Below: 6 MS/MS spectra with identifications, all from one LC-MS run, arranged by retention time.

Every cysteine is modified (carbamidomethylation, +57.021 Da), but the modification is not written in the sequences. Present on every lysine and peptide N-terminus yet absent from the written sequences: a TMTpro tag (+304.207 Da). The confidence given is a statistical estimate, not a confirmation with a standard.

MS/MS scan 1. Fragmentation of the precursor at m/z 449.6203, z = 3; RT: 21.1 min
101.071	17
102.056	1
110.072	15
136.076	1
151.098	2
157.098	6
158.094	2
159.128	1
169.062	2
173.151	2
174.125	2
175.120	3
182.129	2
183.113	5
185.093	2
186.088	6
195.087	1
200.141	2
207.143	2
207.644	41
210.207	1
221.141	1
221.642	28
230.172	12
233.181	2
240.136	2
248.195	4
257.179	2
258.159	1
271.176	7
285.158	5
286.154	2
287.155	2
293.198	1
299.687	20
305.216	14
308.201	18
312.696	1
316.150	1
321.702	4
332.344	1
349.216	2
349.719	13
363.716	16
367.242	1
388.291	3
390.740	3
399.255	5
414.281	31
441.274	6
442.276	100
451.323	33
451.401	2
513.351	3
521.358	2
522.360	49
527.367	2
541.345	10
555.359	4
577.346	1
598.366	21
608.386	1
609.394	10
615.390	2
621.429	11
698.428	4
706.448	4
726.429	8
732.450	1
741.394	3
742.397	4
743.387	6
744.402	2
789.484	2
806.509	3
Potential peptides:
1. HVGQVAK | 0.99
Explained peaks: Imm-Q at 101.07, Imm-H at 110.07, internal VG at 157.10, internal GQ-CO at 158.09, internal GQ at 186.09, b(1)^2+ at 221.64, b(2)^2+ at 271.18, internal VGQ at 285.16, b(3)^2+ at 299.69, tag ion at 305.22, b(4)^2+ at 363.72, a(1) at 414.28, b(1) at 442.28, y(1) at 451.32, a(2) at 513.35, y(2) at 522.36, b(2) at 541.35, b(3) at 598.37, y(3) at 621.43, a(4) at 698.43, b(4) at 726.43, y(5)-NH3 at 789.48, y(5) at 806.51

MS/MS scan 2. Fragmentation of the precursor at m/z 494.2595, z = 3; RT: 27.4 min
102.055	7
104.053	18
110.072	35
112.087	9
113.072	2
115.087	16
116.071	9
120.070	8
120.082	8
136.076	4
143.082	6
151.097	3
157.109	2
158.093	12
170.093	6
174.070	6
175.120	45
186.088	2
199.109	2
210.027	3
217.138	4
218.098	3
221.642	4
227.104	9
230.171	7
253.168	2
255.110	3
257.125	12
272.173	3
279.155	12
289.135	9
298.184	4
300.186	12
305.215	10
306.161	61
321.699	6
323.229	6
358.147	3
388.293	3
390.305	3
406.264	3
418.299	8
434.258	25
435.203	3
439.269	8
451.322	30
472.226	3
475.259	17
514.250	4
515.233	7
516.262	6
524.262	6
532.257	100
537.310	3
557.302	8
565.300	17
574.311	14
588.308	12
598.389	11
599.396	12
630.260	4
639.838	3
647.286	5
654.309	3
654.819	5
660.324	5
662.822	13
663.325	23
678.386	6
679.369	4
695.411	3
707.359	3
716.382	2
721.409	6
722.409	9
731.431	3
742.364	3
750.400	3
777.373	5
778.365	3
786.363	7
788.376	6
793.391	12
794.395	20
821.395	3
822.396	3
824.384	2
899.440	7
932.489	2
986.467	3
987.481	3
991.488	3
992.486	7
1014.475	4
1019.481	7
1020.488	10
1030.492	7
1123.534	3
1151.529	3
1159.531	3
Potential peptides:
1. EMLRDPEMR | 0.99
Explained peaks: Imm-E at 102.06, Imm-M at 104.05, Imm-R-NH3 at 112.09, y(1)-H2O at 157.11, y(1)-NH3 at 158.09, y(1) at 175.12, internal PE-CO at 199.11, internal PE at 227.10, y(2)-NH3 at 289.14, tag ion at 305.22, y(2) at 306.16, internal PEM at 358.15, a(1) at 406.26, b(1) at 434.26, y(3) at 435.20, b(5)^2+ at 475.26, y(4)-H2O at 514.25, y(4)-NH3 at 515.23, internal MLRD at 516.26, y(8)^2+ at 524.26, y(4) at 532.26, a(2) at 537.31, b(2) at 565.30, b(7)^2+ at 588.31, y(5)-NH3 at 630.26, y(5) at 647.29, b(3) at 678.39, y(6)-NH3 at 786.36, y(7)-NH3 at 899.44, b(5)-NH3 at 932.49, y(8)-NH3 at 1030.49

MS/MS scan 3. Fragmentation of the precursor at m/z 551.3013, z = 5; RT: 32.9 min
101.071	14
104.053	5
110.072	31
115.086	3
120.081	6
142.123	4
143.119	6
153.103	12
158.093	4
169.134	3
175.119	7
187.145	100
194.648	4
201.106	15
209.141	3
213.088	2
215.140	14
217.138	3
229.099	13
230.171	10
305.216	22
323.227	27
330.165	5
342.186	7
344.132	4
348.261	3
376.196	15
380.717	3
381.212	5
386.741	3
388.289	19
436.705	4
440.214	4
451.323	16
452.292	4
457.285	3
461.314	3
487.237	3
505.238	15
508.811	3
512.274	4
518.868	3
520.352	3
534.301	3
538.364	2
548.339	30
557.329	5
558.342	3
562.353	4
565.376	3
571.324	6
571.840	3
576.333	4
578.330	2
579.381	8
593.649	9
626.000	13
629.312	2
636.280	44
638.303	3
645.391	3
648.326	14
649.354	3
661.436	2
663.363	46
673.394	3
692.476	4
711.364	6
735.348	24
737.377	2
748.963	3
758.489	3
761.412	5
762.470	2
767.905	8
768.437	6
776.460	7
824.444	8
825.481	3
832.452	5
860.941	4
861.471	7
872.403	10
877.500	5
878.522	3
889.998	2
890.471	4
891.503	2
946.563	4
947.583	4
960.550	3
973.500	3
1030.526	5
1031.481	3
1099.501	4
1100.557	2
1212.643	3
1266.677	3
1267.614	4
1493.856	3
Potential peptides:
1. TLDKDPMLLSGTHVMEGSGR | 0.90
Explained peaks: Imm-M at 104.05, Imm-H at 110.07, y(1)-NH3 at 158.09, y(1) at 175.12, tag ion at 305.22, internal PML at 342.19, y(4) at 376.20, y(8)^2+ at 436.71, y(9)^2+ at 487.24, y(5) at 505.24, y(6) at 636.28, internal KDP at 645.39, internal DKD at 663.36, y(7) at 735.35, y(8) at 872.40, y(11)-H2O at 1099.50

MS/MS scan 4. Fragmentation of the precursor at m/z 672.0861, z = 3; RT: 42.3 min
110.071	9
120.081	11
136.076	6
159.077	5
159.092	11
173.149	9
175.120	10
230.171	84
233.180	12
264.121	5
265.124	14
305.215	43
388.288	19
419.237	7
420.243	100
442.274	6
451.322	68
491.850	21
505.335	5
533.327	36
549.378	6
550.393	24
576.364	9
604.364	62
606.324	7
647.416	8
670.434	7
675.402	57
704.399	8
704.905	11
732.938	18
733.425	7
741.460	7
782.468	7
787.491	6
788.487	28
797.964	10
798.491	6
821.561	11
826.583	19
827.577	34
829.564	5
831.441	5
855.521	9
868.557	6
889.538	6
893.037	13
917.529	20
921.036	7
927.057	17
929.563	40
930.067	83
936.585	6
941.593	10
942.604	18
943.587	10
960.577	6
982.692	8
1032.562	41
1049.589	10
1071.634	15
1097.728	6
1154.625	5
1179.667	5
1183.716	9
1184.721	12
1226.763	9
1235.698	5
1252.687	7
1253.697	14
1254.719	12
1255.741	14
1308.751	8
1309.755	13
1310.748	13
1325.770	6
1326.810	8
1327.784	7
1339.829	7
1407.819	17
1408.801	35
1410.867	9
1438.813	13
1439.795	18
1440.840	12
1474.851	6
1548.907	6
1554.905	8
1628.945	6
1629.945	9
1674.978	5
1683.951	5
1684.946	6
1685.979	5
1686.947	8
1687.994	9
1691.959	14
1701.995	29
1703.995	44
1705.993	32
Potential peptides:
1. DLAALEDKVK | 0.99
Explained peaks: tag ion at 305.22, b(1) at 420.24, y(1) at 451.32, y(3)^2+ at 491.85, a(2) at 505.34, b(2) at 533.33, y(2) at 550.39, a(3) at 576.36, b(3) at 604.36, y(6)^2+ at 670.43, b(4) at 675.40, b(8)^2+ at 732.94, y(8)^2+ at 741.46, b(9)^2+ at 782.47, b(5) at 788.49, a(6) at 889.54, b(6) at 917.53, y(3) at 982.69, b(7) at 1032.56, y(4) at 1097.73, y(5) at 1226.76

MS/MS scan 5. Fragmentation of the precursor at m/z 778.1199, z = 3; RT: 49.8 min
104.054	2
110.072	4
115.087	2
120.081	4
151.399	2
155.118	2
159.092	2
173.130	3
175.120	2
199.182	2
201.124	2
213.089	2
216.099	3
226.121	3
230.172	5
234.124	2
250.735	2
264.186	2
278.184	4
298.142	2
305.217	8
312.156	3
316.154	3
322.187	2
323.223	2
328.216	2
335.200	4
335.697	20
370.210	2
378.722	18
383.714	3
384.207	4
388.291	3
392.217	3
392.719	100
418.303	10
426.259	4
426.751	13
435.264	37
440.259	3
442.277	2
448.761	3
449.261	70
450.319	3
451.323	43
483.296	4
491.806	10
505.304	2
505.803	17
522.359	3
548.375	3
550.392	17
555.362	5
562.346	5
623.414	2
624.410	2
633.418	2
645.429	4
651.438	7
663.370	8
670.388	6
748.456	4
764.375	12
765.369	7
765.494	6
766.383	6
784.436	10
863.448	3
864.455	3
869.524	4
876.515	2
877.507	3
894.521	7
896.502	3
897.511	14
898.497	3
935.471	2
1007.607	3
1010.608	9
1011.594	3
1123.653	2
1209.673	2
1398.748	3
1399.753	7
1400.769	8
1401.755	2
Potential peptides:
1. LHDNLIISDLENTVK | 0.99
Explained peaks: Imm-H at 110.07, internal IS-CO at 173.13, internal IS at 201.12, internal NT at 216.10, b(2)^2+ at 278.18, internal ISD-H2O at 298.14, tag ion at 305.22, internal ISD at 316.15, b(3)^2+ at 335.70, b(4)-H2O^2+ at 383.71, b(4)-NH3^2+ at 384.21, b(4)^2+ at 392.72, b(1) at 418.30, b(5)-H2O^2+ at 440.26, b(5)^2+ at 449.26, y(1) at 451.32, b(6)^2+ at 505.80, y(2) at 550.39, b(2) at 555.36, b(7)^2+ at 562.35, y(3) at 651.44, b(9)^2+ at 663.37, b(3) at 670.39, y(4)-NH3 at 748.46, y(4) at 765.49, b(4) at 784.44, a(5) at 869.52, y(5)-H2O at 876.52, y(5)-NH3 at 877.51, y(5) at 894.52, b(5) at 897.51, y(6) at 1007.61, b(6) at 1010.61, y(8) at 1209.67

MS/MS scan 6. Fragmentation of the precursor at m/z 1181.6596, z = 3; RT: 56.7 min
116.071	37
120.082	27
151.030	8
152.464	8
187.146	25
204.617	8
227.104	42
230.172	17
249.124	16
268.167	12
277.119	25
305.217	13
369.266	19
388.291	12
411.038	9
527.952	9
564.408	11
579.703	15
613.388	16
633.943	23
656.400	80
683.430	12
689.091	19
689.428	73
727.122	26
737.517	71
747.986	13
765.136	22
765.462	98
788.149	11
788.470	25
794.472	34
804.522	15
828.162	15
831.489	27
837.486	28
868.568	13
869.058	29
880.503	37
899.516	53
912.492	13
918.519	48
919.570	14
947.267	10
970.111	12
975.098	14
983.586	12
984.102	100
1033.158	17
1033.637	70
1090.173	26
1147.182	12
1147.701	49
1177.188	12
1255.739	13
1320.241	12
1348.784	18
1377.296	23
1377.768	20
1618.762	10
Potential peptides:
1. KPKPMLETEVLDSEEGGLATIFEP | 0.99
Explained peaks: y(1) at 116.07, Imm-F at 120.08, y(2)-H2O at 227.10, tag ion at 305.22, b(1)^2+ at 369.27, b(3)^2+ at 633.94, b(1) at 737.52, b(5)^2+ at 747.99, b(6)^2+ at 804.52, b(7)^2+ at 869.06, b(8)^2+ at 919.57, b(9)-H2O^2+ at 975.10, b(9)^2+ at 984.10, b(10)^2+ at 1033.64, b(11)^2+ at 1090.17, b(12)^2+ at 1147.70, b(14)^2+ at 1255.74, b(15)^2+ at 1320.24, b(16)^2+ at 1348.78, b(17)^2+ at 1377.30

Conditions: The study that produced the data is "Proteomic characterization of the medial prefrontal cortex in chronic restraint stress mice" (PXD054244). Sampled organism(s): Mus musculus. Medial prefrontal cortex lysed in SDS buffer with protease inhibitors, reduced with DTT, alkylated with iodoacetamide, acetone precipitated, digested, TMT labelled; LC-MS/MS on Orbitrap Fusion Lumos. The protease used was trypsin. Note that the instrument was Orbitrap Fusion Lumos.